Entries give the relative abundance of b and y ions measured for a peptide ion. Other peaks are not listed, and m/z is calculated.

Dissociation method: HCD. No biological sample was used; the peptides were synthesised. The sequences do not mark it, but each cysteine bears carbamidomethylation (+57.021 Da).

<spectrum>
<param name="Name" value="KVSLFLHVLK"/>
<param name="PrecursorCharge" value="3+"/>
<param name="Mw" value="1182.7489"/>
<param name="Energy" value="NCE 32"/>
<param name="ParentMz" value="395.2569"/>
<peaks>
<pt peak_mz="147.113" height="785" label="y1+"/>
<pt peak_mz="228.171" height="119" label="b2+"/>
<pt peak_mz="248.666" height="452" label="y4++"/>
<pt peak_mz="260.197" height="500" label="y2+"/>
<pt peak_mz="305.208" height="71" label="y5++"/>
<pt peak_mz="315.203" height="71" label="b3+"/>
<pt peak_mz="359.265" height="547" label="y3+"/>
<pt peak_mz="378.742" height="214" label="y6++"/>
<pt peak_mz="413.253" height="357" label="b7++"/>
<pt peak_mz="428.287" height="238" label="b4+"/>
<pt peak_mz="435.284" height="119" label="y7++"/>
<pt peak_mz="462.787" height="24" label="b8++"/>
<pt peak_mz="478.800" height="143" label="y8++"/>
<pt peak_mz="496.324" height="928" label="y4+"/>
<pt peak_mz="528.334" height="48" label="y9++"/>
<pt peak_mz="575.355" height="167" label="b5+"/>
<pt peak_mz="609.408" height="690" label="y5+"/>
<pt peak_mz="688.439" height="309" label="b6+"/>
<pt peak_mz="756.477" height="999" label="y6+"/>
<pt peak_mz="825.498" height="95" label="b7+"/>
<pt peak_mz="869.561" height="190" label="y7+"/>
<pt peak_mz="956.593" height="381" label="y8+"/>
</peaks>
</spectrum>

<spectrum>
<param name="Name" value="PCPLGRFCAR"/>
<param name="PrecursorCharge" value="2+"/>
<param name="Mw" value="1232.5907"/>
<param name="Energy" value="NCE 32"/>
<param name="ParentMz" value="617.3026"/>
<peaks>
<pt peak_mz="175.119" height="579" label="y1+"/>
<pt peak_mz="246.156" height="50" label="y2+"/>
<pt peak_mz="258.091" height="999" label="b2+"/>
<pt peak_mz="383.693" height="30" label="y6++"/>
<pt peak_mz="406.187" height="60" label="y3+"/>
<pt peak_mz="440.235" height="30" label="y7++"/>
<pt peak_mz="468.228" height="20" label="b4+"/>
<pt peak_mz="488.761" height="549" label="y8++"/>
<pt peak_mz="553.255" height="100" label="y4+"/>
<pt peak_mz="568.776" height="350" label="y9++"/>
<pt peak_mz="681.350" height="60" label="b6+"/>
<pt peak_mz="766.378" height="30" label="y6+"/>
<pt peak_mz="828.419" height="30" label="b7+"/>
<pt peak_mz="976.515" height="180" label="y8+"/>
<pt peak_mz="988.449" height="20" label="b8+"/>
<pt peak_mz="1059.486" height="90" label="b9+"/>
</peaks>
</spectrum>

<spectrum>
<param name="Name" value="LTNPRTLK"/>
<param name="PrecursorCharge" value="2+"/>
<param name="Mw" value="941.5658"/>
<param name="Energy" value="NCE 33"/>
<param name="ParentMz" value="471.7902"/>
<peaks>
<pt peak_mz="147.113" height="220" label="y1+"/>
<pt peak_mz="215.139" height="220" label="b2+"/>
<pt peak_mz="260.197" height="40" label="y2+"/>
<pt peak_mz="307.703" height="80" label="y5++"/>
<pt peak_mz="329.182" height="10" label="b3+"/>
<pt peak_mz="361.245" height="30" label="y3+"/>
<pt peak_mz="364.724" height="190" label="y6++"/>
<pt peak_mz="415.248" height="270" label="y7++"/>
<pt peak_mz="517.346" height="40" label="y4+"/>
<pt peak_mz="582.336" height="80" label="b5+"/>
<pt peak_mz="614.398" height="999" label="y5+"/>
<pt peak_mz="683.383" height="120" label="b6+"/>
<pt peak_mz="728.441" height="959" label="y6+"/>
<pt peak_mz="796.468" height="90" label="b7+"/>
<pt peak_mz="829.489" height="729" label="y7+"/>
</peaks>
</spectrum>

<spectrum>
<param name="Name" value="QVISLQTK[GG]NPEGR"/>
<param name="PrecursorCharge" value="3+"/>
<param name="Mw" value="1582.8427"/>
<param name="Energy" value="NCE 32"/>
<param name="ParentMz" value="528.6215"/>
<peaks>
<pt peak_mz="175.119" height="130" label="y1+"/>
<pt peak_mz="228.134" height="110" label="b2+"/>
<pt peak_mz="229.622" height="130" label="y4++"/>
<pt peak_mz="232.140" height="220" label="y2+"/>
<pt peak_mz="286.643" height="10" label="y5++"/>
<pt peak_mz="341.218" height="20" label="b3+"/>
<pt peak_mz="361.183" height="70" label="y3+"/>
<pt peak_mz="407.712" height="40" label="y6++"/>
<pt peak_mz="428.250" height="30" label="b4+"/>
<pt peak_mz="458.236" height="999" label="y4+"/>
<pt peak_mz="522.265" height="40" label="y8++"/>
<pt peak_mz="541.334" height="20" label="b5+"/>
<pt peak_mz="572.279" height="609" label="y5+"/>
<pt peak_mz="578.807" height="40" label="y9++"/>
<pt peak_mz="622.323" height="60" label="y10++"/>
<pt peak_mz="678.865" height="30" label="y11++"/>
<pt peak_mz="770.441" height="20" label="b7+"/>
<pt peak_mz="814.417" height="140" label="y6+"/>
<pt peak_mz="915.464" height="210" label="y7+"/>
<pt peak_mz="1043.523" height="60" label="y8+"/>
<pt peak_mz="1243.639" height="20" label="y10+"/>
</peaks>
</spectrum>

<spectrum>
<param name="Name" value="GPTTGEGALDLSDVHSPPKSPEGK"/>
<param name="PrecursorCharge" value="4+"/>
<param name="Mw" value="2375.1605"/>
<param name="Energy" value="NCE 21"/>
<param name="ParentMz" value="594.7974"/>
<peaks>
<pt peak_mz="155.081" height="250" label="b2+"/>
<pt peak_mz="204.134" height="187" label="y2+"/>
<pt peak_mz="256.129" height="250" label="b3+"/>
<pt peak_mz="357.177" height="187" label="b4+"/>
<pt peak_mz="455.565" height="125" label="y13+++"/>
<pt peak_mz="493.260" height="312" label="y14+++"/>
<pt peak_mz="531.602" height="250" label="y15+++"/>
<pt peak_mz="532.280" height="250" label="y10++"/>
<pt peak_mz="543.241" height="125" label="b6+"/>
<pt peak_mz="569.297" height="312" label="y16+++"/>
<pt peak_mz="581.814" height="187" label="y11++"/>
<pt peak_mz="600.262" height="62" label="b7+"/>
<pt peak_mz="611.983" height="250" label="y18+++"/>
<pt peak_mz="639.328" height="312" label="y12++"/>
<pt peak_mz="654.997" height="125" label="y19+++"/>
<pt peak_mz="671.299" height="375" label="b8+"/>
<pt peak_mz="674.004" height="624" label="y20+++"/>
<pt peak_mz="682.844" height="999" label="y13++"/>
<pt peak_mz="707.687" height="687" label="y21+++"/>
<pt peak_mz="725.018" height="187" label="b22+++"/>
<pt peak_mz="739.386" height="437" label="y14++"/>
<pt peak_mz="741.369" height="624" label="y22+++"/>
<pt peak_mz="796.899" height="937" label="y15++"/>
<pt peak_mz="853.441" height="250" label="y16++"/>
<pt peak_mz="899.411" height="312" label="b10+"/>
<pt peak_mz="917.471" height="125" label="y18++"/>
</peaks>
</spectrum>

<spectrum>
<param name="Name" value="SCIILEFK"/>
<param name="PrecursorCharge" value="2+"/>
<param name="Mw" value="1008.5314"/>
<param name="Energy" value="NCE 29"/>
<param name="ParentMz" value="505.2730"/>
<peaks>
<pt peak_mz="147.113" height="70" label="y1+"/>
<pt peak_mz="248.070" height="819" label="b2+"/>
<pt peak_mz="294.181" height="370" label="y2+"/>
<pt peak_mz="361.154" height="220" label="b3+"/>
<pt peak_mz="423.224" height="140" label="y3+"/>
<pt peak_mz="461.757" height="90" label="y7++"/>
<pt peak_mz="474.238" height="50" label="b4+"/>
<pt peak_mz="536.308" height="360" label="y4+"/>
<pt peak_mz="649.392" height="739" label="y5+"/>
<pt peak_mz="762.476" height="999" label="y6+"/>
<pt peak_mz="922.507" height="30" label="y7+"/>
</peaks>
</spectrum>

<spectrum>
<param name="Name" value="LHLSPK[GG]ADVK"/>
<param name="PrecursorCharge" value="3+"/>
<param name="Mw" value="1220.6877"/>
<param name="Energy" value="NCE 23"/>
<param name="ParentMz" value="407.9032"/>
<peaks>
<pt peak_mz="147.113" height="210" label="y1+"/>
<pt peak_mz="246.181" height="999" label="y2+"/>
<pt peak_mz="251.150" height="509" label="b2+"/>
<pt peak_mz="361.208" height="140" label="y3+"/>
<pt peak_mz="364.234" height="210" label="b3+"/>
<pt peak_mz="386.222" height="290" label="y6++"/>
<pt peak_mz="395.732" height="180" label="b6++"/>
<pt peak_mz="429.738" height="110" label="y7++"/>
<pt peak_mz="431.251" height="20" label="b7++"/>
<pt peak_mz="432.245" height="649" label="y4+"/>
<pt peak_mz="451.266" height="380" label="b4+"/>
<pt peak_mz="486.280" height="110" label="y8++"/>
<pt peak_mz="488.764" height="280" label="b8++"/>
<pt peak_mz="538.298" height="30" label="b9++"/>
<pt peak_mz="674.383" height="80" label="y5+"/>
<pt peak_mz="771.436" height="60" label="y6+"/>
<pt peak_mz="858.468" height="40" label="y7+"/>
</peaks>
</spectrum>

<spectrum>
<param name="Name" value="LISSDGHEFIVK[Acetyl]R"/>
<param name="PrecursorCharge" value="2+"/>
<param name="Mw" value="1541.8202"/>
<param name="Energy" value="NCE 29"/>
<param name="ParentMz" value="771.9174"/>
<peaks>
<pt peak_mz="175.119" height="180" label="y1+"/>
<pt peak_mz="227.175" height="230" label="b2+"/>
<pt peak_mz="314.207" height="60" label="b3+"/>
<pt peak_mz="345.224" height="130" label="y2+"/>
<pt peak_mz="444.293" height="230" label="y3+"/>
<pt peak_mz="485.777" height="80" label="y7++"/>
<pt peak_mz="514.288" height="150" label="y8++"/>
<pt peak_mz="516.266" height="20" label="b5+"/>
<pt peak_mz="557.377" height="140" label="y4+"/>
<pt peak_mz="571.801" height="70" label="y9++"/>
<pt peak_mz="615.317" height="230" label="y10++"/>
<pt peak_mz="658.833" height="999" label="y11++"/>
<pt peak_mz="704.445" height="340" label="y5+"/>
<pt peak_mz="710.347" height="100" label="b7+"/>
<pt peak_mz="715.375" height="270" label="y12++"/>
<pt peak_mz="833.488" height="360" label="y6+"/>
<pt peak_mz="839.389" height="100" label="b8+"/>
<pt peak_mz="970.547" height="130" label="y7+"/>
<pt peak_mz="986.458" height="70" label="b9+"/>
<pt peak_mz="1027.568" height="250" label="y8+"/>
<pt peak_mz="1099.542" height="80" label="b10+"/>
<pt peak_mz="1142.595" height="130" label="y9+"/>
<pt peak_mz="1198.610" height="40" label="b11+"/>
<pt peak_mz="1229.627" height="120" label="y10+"/>
<pt peak_mz="1316.659" height="470" label="y11+"/>
<pt peak_mz="1368.716" height="20" label="b12+"/>
</peaks>
</spectrum>